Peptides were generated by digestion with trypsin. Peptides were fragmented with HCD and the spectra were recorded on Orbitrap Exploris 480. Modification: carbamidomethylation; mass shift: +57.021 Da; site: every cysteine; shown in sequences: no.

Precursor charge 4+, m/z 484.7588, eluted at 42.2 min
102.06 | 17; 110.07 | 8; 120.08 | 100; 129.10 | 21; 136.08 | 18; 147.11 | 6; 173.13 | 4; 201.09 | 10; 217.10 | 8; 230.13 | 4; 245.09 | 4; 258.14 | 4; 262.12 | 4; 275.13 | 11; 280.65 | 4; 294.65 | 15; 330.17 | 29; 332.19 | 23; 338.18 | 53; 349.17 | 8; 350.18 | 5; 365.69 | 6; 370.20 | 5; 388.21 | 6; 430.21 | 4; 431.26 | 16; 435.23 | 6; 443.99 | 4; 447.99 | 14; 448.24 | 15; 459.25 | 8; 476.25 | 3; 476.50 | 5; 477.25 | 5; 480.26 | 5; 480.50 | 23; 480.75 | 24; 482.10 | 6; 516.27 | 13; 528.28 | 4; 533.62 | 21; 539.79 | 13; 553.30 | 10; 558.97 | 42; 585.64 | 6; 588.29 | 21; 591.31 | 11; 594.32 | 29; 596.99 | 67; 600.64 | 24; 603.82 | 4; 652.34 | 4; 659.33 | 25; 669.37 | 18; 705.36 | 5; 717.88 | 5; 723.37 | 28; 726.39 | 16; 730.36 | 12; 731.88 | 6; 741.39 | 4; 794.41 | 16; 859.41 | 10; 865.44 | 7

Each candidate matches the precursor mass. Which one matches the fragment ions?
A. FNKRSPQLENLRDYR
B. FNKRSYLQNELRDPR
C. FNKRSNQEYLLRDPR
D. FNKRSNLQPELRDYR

A; FNKRSPQLENLRDYR. Compare the matched b and y ions: 10 for A, 6 for B, 6 for C and 8 for D.

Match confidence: 95%
Labelled peaks: 120.08 F immonium, 596.99 y_14^3, 338.18 y_2, 558.97 y_13^3, 480.75 p-NH3^4 isotope, 480.50 p-NH3^4, 533.62 b_13^3, 136.08 Y immonium, 102.06 E immonium, 448.24 y_14^4 isotope, 447.99 y_14^4, 516.27 y_12^3, 539.79 y_8^2, 435.23 y_10^3, 480.26 p-H2O^4, 245.09 b_2-NH3, 652.34 y_10^2, 262.12 b_2, 603.82 y_9^2
Likely interfering peptide: HHLAEAAEYVGQK [z=3] - 147.11 y_1, 275.13 b_2, 332.19 y_3, 388.21 b_3, 431.26 y_4, 459.25 b_4, 588.29 b_5, 594.32 y_5, 659.33 b_6, 723.37 y_6, 730.36 b_7, 794.41 y_7, 859.41 b_8, 865.44 y_8